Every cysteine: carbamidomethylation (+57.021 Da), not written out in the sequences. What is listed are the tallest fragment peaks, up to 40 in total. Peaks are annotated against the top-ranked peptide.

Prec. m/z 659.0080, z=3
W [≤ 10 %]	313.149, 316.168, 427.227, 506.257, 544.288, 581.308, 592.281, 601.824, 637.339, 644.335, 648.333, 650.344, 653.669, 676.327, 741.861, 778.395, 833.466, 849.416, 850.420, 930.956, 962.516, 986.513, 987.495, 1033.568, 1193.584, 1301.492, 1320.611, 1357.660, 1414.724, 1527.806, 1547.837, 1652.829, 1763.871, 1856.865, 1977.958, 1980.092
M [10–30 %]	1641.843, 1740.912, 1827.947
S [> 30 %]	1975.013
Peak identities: 316.168 (b3-H2O); 637.339 (b10++); 648.333 (a6); 650.344 (y10++); 676.327 (b6); 849.416 (b14-H2O++); 1414.724 (y11); 1527.806 (y12); 1641.843 (y13); 1740.912 (y14); 1827.947 (y15); 1975.013 (prec)
Ranking:
1. FSVNLDVK(+86.04)HFSPEELK - 60%
2. FSVNLDVKHFSPEELK(+86.04) - 25%
Positional isomers that this scan does not fully resolve.
Protein match: Alpha-crystallin B chain (Cryab, P23927); Residues: 75-90

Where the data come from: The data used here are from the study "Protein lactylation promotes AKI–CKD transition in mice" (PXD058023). Organism(s): Mus musculus. Sample conditions: material: kidney. Enzyme: trypsin. MS used: timsTOF Pro. Where isotope peaks gave a fragment's charge, it was converted to its singly charged m/z.